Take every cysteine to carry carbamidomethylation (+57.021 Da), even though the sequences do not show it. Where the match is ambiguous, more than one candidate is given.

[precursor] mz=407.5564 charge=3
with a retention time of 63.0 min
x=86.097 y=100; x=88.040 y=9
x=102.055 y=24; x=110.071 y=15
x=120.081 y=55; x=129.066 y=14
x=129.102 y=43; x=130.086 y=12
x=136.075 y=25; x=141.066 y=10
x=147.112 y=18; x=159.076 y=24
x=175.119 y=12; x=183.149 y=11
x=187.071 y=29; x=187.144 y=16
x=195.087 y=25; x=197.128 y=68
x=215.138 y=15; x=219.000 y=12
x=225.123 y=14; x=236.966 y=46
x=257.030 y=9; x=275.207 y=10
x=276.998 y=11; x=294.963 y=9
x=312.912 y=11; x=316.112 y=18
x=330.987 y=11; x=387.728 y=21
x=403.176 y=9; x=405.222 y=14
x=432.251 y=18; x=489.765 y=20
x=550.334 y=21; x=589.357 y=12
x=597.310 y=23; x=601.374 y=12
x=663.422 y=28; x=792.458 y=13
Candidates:
* ELDAELFQKK - 99%
Modified residues: none
Molecular formula: C55H89N13O18
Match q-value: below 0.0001
Protein's organism: Bacillus atrophaeus
Observed mass: 1219.647 Da
Annotation:
86.10: imm. L/I
120.08: imm. F
129.10: y1-H2O
187.07: int DA
663.42: y5
159.08: int DA-CO
102.06: a1
387.73: y6-H2O²⁺
550.33: y4
489.77: y8²⁺
432.25: y7²⁺
147.11: y1
316.11: int DAE
215.14: a2
225.12: b2-H2O
792.46: y6
130.09: y1-NH3
275.21: y2
88.04: imm. D

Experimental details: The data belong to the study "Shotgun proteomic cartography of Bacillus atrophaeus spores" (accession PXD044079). Sample origin: Bacillus atrophaeus ATCC 9372. Conditions of this sample: strain: ATCC 9372; material: spores; extract: SDS-PAGE single band, trypsin digest. Peptides were produced with trypsin as the protease. Acquisition instrument: Q Exactive HF.